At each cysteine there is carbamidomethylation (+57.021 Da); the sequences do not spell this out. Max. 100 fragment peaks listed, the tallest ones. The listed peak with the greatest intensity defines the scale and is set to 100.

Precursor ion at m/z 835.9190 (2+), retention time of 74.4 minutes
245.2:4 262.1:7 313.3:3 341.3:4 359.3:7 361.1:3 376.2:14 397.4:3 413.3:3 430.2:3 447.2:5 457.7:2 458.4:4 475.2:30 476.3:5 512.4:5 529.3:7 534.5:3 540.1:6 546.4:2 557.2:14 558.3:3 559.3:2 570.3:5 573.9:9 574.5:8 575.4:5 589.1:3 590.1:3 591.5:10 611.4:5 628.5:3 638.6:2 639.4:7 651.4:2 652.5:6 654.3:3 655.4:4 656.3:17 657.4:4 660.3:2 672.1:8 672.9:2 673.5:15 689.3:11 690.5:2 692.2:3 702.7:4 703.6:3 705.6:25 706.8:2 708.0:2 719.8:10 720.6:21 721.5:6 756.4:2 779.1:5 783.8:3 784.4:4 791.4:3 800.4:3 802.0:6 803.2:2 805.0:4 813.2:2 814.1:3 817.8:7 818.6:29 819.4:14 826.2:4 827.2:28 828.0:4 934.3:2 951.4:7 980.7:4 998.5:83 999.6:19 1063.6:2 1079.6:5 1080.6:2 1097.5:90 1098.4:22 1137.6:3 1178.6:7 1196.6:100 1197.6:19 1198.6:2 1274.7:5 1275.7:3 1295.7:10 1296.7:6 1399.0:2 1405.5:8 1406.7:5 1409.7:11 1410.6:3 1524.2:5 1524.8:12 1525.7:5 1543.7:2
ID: NFNVVVYDEGHMLK[Label:13C(6)] (99%)
Modifications: a heavy SILAC label on K14 | Elemental formula: C69[13C]6H113N19O22S | Mass error: +0.3 ppm | Intensity explained: 73% | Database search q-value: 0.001 | Protein match: ATP-dependent helicase FUN30 (FUN30, P31380) | Protein positions: 696-709 | Organism: Saccharomyces cerevisiae | Measured neutral mass: 1669.823 Da | Order taken from the database: N1-F2, Y7-D8, L13-K14
Labelled peaks: 1196.6 -> y10 | 1097.5 -> y9 | 998.5 -> y8 | 475.2 -> b4 | 818.6 -> b7-H2O or y7-NH3 | 827.2 -> prec-H2O++ | 705.6 -> y12++ | 1098.4 -> y9 iso1 | 720.6 -> y6 | 1197.6 -> y10 iso1 | 999.6 -> y8 iso1 | 656.3 -> b6-NH3 | 673.5 -> b6 | 557.2 -> b5-NH3 | 376.2 -> b3 | 1409.7 -> y12 | 591.5 -> y5 | 1295.7 -> y11 | 574.5 -> b5 or y5-NH3 | 1405.5 -> b12 | 1178.6 -> y10-H2O | 262.1 -> b2 | 359.3 -> b3-NH3 | 951.4 -> b8 | 1296.7 -> y11 iso1 | 721.5 -> y6 iso1 | 1274.7 -> b11 | 1079.6 -> y9-H2O | 1406.7 -> b12 iso1 | 447.2 -> a4 | 476.3 -> b4 iso1 | 458.4 -> b4-NH3 | 245.2 -> b2-NH3 | 657.4 -> b6-NH3 iso1 | 655.4 -> b6-H2O | 558.3 -> b5-NH3 iso1 | 1275.7 -> b11 iso1 | 534.5 -> y4 | 1137.6 -> b10 | 1410.6 -> y12 iso1 | 397.4 -> y3 | 1063.6 -> b9-NH3 | 546.4 -> a5

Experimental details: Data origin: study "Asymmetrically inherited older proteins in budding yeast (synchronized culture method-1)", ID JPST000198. Sample organism: Saccharomyces cerevisiae. Conditions of this sample: material: daughter cells; treatment: alpha-factor synchronization; time: one cell cycle after G1 release; fraction: fraction 9. enzyme=trypsin. Instrument = LTQ Orbitrap. Fragment tolerance: 0.5 m/z.